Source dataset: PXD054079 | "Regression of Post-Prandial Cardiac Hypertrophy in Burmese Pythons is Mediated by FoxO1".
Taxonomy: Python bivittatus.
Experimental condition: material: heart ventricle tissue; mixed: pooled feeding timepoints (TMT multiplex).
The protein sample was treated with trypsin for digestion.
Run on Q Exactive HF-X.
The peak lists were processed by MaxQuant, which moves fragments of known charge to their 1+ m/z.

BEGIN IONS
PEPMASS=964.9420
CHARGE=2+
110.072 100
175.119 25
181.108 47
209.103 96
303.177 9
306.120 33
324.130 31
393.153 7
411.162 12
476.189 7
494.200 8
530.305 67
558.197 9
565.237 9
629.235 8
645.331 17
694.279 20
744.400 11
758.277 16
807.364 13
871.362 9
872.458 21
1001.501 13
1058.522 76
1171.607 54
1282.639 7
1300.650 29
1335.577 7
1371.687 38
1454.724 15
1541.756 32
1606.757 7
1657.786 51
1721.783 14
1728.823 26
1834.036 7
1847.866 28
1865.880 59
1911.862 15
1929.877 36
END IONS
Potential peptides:
1. HADSM(+15.99)AELGEQVDNLQR (confident, 99%)
Mods: oxidation on M5
Mass error: +0.0 ppm
Cleavages seen: 14 of 16
Protein: Myosin heavy chain, cardiac muscle isoform isoform X3 (LOC103050634, A0A9F2QWV4)
Position in protein: 1286-1302
Organism: Python bivittatus
Peak annotations:
y1 175.12
y2 303.18
y4 530.31
y5 645.33
y6 744.40
y7 872.46
y8 1001.50
y9 1058.52
y10 1171.61
y11 1300.65
y12 1371.69
b2 209.10
b3 324.13
b4 411.16
b5 558.20
b6 629.24
b7 758.28
b8 871.36
y11-H2O 1282.64
y13-CH4SO 1454.72
y14-CH4SO 1541.76
b3-H2O 306.12
b4-H2O 393.15
b5-CH4SO 494.20
b6-CH4SO 565.24
b7-CH4SO 694.28
b8-CH4SO 807.36
b13-CH4SO 1335.58
a2 181.11
imm H 110.07